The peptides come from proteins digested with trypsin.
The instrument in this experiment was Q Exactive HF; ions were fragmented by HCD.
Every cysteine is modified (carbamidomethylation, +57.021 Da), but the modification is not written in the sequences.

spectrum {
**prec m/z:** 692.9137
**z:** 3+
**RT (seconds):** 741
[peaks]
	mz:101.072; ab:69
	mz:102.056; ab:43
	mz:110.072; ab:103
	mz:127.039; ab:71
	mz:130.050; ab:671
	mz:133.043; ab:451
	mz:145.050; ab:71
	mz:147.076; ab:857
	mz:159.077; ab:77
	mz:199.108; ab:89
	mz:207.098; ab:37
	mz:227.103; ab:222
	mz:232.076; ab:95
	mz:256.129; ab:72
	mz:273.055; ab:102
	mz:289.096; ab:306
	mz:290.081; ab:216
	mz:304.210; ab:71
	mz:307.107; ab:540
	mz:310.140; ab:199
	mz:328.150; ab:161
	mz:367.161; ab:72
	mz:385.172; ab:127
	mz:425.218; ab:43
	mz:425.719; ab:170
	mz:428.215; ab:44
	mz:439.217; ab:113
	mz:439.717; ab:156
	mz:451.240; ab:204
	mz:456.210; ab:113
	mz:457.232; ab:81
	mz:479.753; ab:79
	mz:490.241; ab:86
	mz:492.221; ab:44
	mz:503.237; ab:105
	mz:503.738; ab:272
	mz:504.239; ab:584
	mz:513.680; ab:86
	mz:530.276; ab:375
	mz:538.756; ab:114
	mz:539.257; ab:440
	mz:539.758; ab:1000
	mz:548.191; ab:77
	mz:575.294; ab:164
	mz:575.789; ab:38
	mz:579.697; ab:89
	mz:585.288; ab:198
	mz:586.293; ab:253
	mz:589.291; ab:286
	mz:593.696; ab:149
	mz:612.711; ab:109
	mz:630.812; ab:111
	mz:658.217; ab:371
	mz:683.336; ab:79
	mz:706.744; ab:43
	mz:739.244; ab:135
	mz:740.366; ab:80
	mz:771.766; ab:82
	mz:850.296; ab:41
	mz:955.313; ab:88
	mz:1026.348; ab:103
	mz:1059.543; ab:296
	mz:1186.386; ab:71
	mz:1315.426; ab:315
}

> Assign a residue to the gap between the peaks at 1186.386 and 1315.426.
The separation is 129.040, consistent with glutamate (E) at residue mass 129.043.

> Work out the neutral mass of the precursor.
From (m/z − 1.00728) × 3 we get 2075.719 Da.

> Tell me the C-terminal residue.
Q = glutamine.

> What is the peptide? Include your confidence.
CSCHGHSEACEPETGACQ
ID confidence: confident, 99%

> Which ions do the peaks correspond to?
{"y1": 147.076, "y2": 307.107, "b6": 739.244, "b8": 955.313, "b9": 1026.348, "b9++": 513.680, "b10": 1186.386, "b10++": 593.696, "b11": 1315.426, "b11++": 658.217, "b12++": 706.744, "b15++": 850.296, "y1-NH3": 130.050, "y2-H2O": 289.096, "y2-NH3": 290.081, "a1": 133.043, "internal PET-H2O": 310.140, "internal PET": 328.150, "internal PETG": 385.172, "internal PETGA": 456.210, "immonium Q": 101.072, "immonium E": 102.056, "immonium H": 110.072}

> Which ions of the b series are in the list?
b6, b8, b9, b10, b11, b12 and b15.

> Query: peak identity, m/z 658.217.
It is b11++ at m/z 658.217: the first 11 residues (CSCHGHSEACE), charge 2+.